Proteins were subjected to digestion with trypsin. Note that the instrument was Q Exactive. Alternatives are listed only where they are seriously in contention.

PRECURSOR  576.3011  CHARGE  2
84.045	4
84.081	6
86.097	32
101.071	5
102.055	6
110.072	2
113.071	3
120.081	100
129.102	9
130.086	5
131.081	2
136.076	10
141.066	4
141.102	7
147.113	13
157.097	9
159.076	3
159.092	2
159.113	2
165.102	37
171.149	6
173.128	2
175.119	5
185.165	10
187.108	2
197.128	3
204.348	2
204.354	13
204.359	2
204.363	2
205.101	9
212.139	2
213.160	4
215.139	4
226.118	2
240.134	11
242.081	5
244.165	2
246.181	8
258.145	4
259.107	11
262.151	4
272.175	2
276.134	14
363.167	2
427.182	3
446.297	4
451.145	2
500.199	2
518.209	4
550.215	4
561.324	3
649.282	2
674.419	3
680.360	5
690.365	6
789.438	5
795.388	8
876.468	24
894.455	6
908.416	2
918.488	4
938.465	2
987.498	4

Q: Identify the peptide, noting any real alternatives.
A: FQSVEDSIVK
Posterior probability: 0.99

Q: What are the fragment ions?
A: 120.08 Imm-F, 86.10 Imm-L/I, 876.47 y8, 276.13 b2, 147.11 y1, 259.11 b2-NH3, 185.17 internal-IV-CO, 129.10 y1-H2O, 246.18 y2, 690.37 y6, 84.08 Imm-K-NH3, 102.06 Imm-E, 130.09 y1-NH3, 101.07 Imm-Q, 789.44 y7, 213.16 internal-IV, 446.30 y4, 84.05 Imm-E-H2O, 987.50 y9-NH3, 561.32 y5, 159.11 internal-SV-CO, 187.11 internal-SV, 363.17 b3